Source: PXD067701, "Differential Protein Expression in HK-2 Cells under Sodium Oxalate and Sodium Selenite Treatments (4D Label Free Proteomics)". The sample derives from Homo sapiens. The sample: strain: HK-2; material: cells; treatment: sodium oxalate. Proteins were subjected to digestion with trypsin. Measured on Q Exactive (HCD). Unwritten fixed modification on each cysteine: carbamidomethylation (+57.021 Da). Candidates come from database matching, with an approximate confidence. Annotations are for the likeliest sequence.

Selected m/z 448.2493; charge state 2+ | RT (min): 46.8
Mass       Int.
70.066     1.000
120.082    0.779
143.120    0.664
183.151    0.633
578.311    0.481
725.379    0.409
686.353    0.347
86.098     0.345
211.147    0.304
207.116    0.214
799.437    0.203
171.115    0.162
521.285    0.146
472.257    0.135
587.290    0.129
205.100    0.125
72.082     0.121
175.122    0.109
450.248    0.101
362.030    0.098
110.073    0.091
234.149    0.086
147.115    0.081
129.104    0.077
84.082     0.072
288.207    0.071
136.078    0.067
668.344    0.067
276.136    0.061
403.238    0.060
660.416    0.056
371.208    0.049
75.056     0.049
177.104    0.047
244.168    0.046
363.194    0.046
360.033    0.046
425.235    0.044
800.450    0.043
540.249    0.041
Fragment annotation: imm(L/I) = 86.098 | imm(F) = 120.082 | a2 = 143.120 | b2 = 171.115 | y1 = 175.122 | int(FG-CO) = 177.104 | int(FG) = 205.100 | int(FQ) = 276.136 | y6++ = 363.194 | y3 = 450.248 | y4 = 521.285 | y5 = 578.311 | y6 = 725.379
Likeliest peptide: GIFGAFQR
How sure: 0.99
Calculated mass: 894.4712 Da | Error: +14.3 ppm | Share of listed intensity explained: 45% | Cleavages seen: 5 of 7 | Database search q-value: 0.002 | Protein: ATP synthase F(0) complex subunit f, mitochondrial (ATP5MF, P56134) | Specificity: one end was not made by the enzyme | Residues the ladder does not order: G1-I2, F6-Q7